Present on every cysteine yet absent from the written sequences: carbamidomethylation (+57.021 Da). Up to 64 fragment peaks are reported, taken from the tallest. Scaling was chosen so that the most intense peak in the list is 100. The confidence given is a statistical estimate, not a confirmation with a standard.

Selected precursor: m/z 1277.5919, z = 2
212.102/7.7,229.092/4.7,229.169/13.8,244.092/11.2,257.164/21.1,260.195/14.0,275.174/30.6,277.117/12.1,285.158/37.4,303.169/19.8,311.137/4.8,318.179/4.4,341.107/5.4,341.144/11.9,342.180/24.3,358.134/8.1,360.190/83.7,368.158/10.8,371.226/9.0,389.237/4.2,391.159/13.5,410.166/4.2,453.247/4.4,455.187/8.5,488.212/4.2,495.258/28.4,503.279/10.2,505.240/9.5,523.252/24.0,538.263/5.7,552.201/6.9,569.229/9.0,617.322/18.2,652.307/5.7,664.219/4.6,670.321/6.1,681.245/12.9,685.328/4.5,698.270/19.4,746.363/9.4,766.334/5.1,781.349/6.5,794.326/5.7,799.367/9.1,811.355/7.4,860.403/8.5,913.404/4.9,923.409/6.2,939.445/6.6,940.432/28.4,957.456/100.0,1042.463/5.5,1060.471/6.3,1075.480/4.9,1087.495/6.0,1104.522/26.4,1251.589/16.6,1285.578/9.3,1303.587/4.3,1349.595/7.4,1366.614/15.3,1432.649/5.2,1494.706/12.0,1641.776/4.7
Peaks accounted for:
260.195: y2 +LK
389.237: y3 +E
503.279: y4 +N
617.322: y5 +N
746.363: y6 +E
860.403: y7 +N
957.456: y8 +P
1104.522: y9 +F
1251.589: y10 +F
1366.614: y11 +D
1494.706: y12 +K
1641.776: y13 +F
303.169: b2 +[Acetyl]-LF
360.190: b3 +G
523.252: b4 +Y
670.321: b5 +F
799.367: b6 +E
913.404: b7 +N
1060.471: b8 +F
1303.587: b10 +KD
652.307: b10^2
371.226: y3-18
939.445: y8-18
940.432: y8-17
1087.495: y9-17
1349.595: y11-17
285.158: b2-18
342.180: b3-18
505.240: b4-18
781.349: b6-18
1042.463: b8-18
1285.578: b10-18
1432.649: b11-18
275.174: a2
495.258: a4
212.102: int(PN)
229.092: int(NN)
244.092: int(EN)
277.117: int(FE)
311.137: int(YF)
341.144: int(PNE)
358.134: int(NEN)
368.158: int(FGY)
391.159: int(FEN)
410.166: int(DFF)
455.187: int(PNEN)
488.212: int(FPNE)
538.263: int(FKDF)
569.229: int(PNENN)
698.270: int(PNENNE)
Likeliest peptide: [Acetyl]-LFGYFENFKDFFPNENNELK, good, 90%
Modifications: acetylation on the N-terminus; Formula: C122H164N26O35; Calculated monoisotopic mass: 2553.1852 Da; Mass error: -6.3 ppm; Bonds covered: 17 of 19; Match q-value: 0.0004; Taxon: Flavobacterium johnsoniae

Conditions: Species of origin: Flavobacterium johnsoniae UW101. Recorded for this sample: strain: UW101; material: soluble fraction; extract: SDS-PAGE gel bands, trypsin digest. Digestion of the proteins employed trypsin. The experiment used Orbitrap Fusion Lumos as its mass spectrometer.